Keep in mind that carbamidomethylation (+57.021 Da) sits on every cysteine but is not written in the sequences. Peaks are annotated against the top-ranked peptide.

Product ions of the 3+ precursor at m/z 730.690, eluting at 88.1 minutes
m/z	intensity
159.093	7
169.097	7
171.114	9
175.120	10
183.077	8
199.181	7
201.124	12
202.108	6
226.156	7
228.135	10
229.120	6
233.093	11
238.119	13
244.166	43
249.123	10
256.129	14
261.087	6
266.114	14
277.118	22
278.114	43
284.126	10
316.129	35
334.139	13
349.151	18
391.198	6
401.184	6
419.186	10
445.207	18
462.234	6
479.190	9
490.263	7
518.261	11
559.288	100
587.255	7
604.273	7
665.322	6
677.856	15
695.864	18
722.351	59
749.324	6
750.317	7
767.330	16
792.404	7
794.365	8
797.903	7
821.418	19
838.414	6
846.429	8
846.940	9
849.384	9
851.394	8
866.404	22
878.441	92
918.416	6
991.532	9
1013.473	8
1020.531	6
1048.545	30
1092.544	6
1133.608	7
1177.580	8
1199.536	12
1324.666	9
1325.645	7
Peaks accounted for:
ion	m/z
y2 +PK	244.166
y3 +W[+31.9898]	462.234
y4 +P	559.288
y5 +Y	722.351
y6 +V	821.418
y7 +G	878.441
y8 +I	991.532
y9 +G	1048.545
y10 +E	1177.580
y11 +F	1324.666
b2 +YN	278.114
b3 +A	349.151
b6 +PAS	604.273
b7 +Y	767.330
b8 +V	866.404
b9 +F	1013.473
b11 +EG	1199.536
y2-H2O	226.156
y3-NH3	445.207
b2-NH3	261.087
b7-H2O	749.324
b7-NH3	750.317
b8-NH3	849.384
a8	838.414
int(AP)	169.097
int(GI)	171.114
int(GIG)	228.135
int(PAS-H2O)	238.119
int(FE-CO)	249.123
int(PAS)	256.129
int(FE)	277.118
int(PW[+31.9898])	316.129
int(FEG)	334.139
int(YPW[+31.9898])	479.190
int(PASYV)	518.261
immonium W	159.093
Best hit: YNAPASYVFEGIGVYPW[+31.9898]PK (90%)
Calculated monoisotopic mass: 2189.0470 Da
Species: Ectocarpus siliculosus
Order not fixed by the main ion series: Y1-N2, P4-S6, P18-K19

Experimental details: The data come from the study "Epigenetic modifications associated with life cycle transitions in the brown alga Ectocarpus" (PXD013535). Organism of origin: Ectocarpus siliculosus. Conditions of this sample: strain: Ec32; material: histones from isolated nuclei; extract: acid-extracted histones, SDS-PAGE gel band, protease digest. The protein sample was treated with trypsin for digestion. How were the spectra acquired? On Q Exactive HF-X, using HCD.